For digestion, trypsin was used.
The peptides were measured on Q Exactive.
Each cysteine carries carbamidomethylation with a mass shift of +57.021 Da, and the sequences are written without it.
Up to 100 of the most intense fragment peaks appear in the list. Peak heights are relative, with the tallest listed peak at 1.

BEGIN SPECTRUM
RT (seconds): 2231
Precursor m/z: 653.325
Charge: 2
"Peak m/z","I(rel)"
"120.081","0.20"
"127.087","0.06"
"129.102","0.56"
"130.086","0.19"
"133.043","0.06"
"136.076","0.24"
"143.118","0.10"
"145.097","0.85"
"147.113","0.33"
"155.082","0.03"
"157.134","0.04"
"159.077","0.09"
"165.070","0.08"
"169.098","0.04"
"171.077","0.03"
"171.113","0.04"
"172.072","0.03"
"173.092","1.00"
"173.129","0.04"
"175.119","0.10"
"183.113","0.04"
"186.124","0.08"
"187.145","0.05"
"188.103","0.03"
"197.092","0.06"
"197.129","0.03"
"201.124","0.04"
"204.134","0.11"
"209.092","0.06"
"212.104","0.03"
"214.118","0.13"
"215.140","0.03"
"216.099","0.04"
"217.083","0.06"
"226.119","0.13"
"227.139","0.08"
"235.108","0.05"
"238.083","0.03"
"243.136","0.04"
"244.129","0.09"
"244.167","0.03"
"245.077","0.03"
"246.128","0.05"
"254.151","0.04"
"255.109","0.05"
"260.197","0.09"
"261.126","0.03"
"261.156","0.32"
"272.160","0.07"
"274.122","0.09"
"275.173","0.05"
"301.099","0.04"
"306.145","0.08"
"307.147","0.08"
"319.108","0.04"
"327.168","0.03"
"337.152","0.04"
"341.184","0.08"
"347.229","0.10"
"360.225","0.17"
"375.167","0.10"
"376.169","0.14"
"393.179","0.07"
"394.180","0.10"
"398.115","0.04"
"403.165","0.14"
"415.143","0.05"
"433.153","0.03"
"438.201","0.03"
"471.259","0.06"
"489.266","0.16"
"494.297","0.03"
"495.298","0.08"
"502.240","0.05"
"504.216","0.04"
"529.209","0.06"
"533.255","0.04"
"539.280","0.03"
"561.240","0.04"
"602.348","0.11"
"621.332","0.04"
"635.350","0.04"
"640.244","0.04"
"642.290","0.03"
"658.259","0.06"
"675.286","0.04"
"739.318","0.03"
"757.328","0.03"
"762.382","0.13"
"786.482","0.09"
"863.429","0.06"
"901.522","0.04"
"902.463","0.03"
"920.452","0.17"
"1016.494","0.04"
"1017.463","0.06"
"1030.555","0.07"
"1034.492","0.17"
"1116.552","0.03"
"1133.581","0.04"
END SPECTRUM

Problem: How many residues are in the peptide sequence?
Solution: Residues: 12.

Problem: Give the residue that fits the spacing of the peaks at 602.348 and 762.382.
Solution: A difference of 160.034 is observed; it matches cysteine (C) with carbamidomethylation, residue mass 160.031.

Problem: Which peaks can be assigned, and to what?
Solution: b2 at 173.092 | a2 at 145.097 | y1-H2O at 129.102 | y1 at 147.113 | y2 at 261.156 | y1-NH3 at 130.086 | y3 at 360.225 | y9 at 1034.492 | y8 at 920.452 | y4 at 489.266 | int. CLE at 403.165 | y6 at 762.382 | int. VN at 214.118 | y5 at 602.348 | int. TCL at 375.167 | int. AV-CO at 143.118 | int. GT at 159.077 | int. CL at 274.122 | y2-NH3 at 244.129 | int. VN-CO at 186.124 | b3 at 272.160 | imm. C(cam) at 133.043 | y4-H2O at 471.259 | y9-NH3 at 1017.463 | y7 at 863.429 | int. CL-CO at 246.128 | int. GTC-H2O at 301.099 | int. GTC at 319.108 | int. AV at 171.113 | int. TCLE at 504.216 | b3-H2O at 254.151 | int. LE at 243.136 | a3 at 244.167 | int. NGTC at 433.153 | int. NG at 172.072 | int. LE-CO at 215.140 | b2-H2O at 155.082

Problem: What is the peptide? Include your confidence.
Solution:
1) TAVNGTCLEVNK, probability 99%

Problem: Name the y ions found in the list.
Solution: y1, y2, y3, y4, y5, y6, y7, y8 and y9.